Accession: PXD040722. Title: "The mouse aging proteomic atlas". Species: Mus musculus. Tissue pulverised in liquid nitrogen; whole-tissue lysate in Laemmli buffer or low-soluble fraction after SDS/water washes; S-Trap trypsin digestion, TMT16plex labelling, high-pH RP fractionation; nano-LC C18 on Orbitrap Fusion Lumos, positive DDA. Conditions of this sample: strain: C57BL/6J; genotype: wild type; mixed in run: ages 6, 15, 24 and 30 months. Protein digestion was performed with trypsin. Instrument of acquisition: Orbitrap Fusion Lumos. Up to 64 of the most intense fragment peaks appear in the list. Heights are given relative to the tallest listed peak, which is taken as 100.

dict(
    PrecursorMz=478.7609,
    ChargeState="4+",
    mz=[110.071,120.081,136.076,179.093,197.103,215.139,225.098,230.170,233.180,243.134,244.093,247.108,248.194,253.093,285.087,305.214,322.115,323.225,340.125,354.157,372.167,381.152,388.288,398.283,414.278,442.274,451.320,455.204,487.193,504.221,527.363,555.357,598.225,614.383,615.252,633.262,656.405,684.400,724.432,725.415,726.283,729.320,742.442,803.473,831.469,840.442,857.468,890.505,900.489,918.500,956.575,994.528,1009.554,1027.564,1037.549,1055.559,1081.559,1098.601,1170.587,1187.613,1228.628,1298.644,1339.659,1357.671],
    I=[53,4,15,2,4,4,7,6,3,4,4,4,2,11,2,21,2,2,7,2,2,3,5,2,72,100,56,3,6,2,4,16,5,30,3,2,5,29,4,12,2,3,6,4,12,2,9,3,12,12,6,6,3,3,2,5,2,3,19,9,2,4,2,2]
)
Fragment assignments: 110.071 is Imm-H | 120.081 is Imm-F | 136.076 is Imm-Y | 197.103 is int SH-CO | 215.139 is int LE-CO | 225.098 is int SH | 243.134 is int LE | 244.093 is int DQ | 253.093 is int HD | 305.214 is cleaved tag | 322.115 is int SHD-H2O | 340.125 is int SHD | 354.157 is int FSH-H2O | 372.167 is int FSH | 381.152 is int HDQ | 414.278 is a1 | 442.274 is b1 | 451.320 is y1 | 487.193 is int FSHD | 527.363 is a2 | 555.357 is b2 | 614.383 is y2 | 656.405 is a3 | 684.400 is b3 | 724.432 is y3-H2O | 725.415 is y3-NH3 | 742.442 is y3 | 803.473 is a4 | 831.469 is b4 | 840.442 is y4-NH3 | 857.468 is y4 | 890.505 is a5 | 900.489 is b5-H2O | 918.500 is b5 | 994.528 is y5 | 1027.564 is a6 | 1037.549 is b6-H2O | 1055.559 is b6 | 1081.559 is y6 | 1170.587 is b7 | 1228.628 is y7 | 1298.644 is b8 | 1339.659 is y8-H2O | 1357.671 is y8
Ranking:
- [TMTpro]-HLEFSHDQYK[TMTpro], secure, 99%
Mods: a TMTpro tag on the N-terminus and a TMTpro tag on K10; Monoisotopic mass: 1911.0136 Da; Precursor mass error: +0.5 ppm; Intensity explained: 89%; Backbone bonds with an ion: 9 of 9; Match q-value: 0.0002; Protein's organism: Mus musculus; Observed mass: 1911.014 Da